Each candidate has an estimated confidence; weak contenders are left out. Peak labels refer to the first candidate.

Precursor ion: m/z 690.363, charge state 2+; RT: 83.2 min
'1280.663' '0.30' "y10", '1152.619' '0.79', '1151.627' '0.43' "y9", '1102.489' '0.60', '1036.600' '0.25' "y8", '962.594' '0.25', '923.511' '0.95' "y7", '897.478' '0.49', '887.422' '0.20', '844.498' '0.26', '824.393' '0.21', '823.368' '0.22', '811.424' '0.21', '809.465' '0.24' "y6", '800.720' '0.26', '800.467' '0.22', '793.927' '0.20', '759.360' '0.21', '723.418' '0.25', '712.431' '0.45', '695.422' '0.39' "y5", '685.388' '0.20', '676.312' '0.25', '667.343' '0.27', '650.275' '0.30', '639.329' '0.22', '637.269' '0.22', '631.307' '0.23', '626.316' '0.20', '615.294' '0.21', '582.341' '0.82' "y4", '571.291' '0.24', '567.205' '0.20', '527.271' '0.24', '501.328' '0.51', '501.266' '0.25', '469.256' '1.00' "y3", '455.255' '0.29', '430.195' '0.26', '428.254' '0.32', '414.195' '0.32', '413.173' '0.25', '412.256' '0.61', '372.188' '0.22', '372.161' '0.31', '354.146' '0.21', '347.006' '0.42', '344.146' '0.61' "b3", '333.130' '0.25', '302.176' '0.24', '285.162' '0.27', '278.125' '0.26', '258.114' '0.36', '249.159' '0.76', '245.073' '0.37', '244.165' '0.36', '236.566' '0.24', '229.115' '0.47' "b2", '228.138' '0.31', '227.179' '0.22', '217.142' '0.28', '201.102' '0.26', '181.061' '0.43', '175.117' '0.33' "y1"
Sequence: VEDLNNLIFFR
Confidence: secure
Could also be: none in contention
Modifications: none
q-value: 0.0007
Observed mass: 1378.711 Da
Cleavage: one end was not made by the enzyme

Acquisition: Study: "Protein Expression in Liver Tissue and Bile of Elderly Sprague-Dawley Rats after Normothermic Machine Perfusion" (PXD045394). Species of origin: Rattus norvegicus. Experimental condition: strain: Sprague-Dawley; material: liver tissue. Proteins were cut into peptides with trypsin. The experiment used impact II as its mass spectrometer.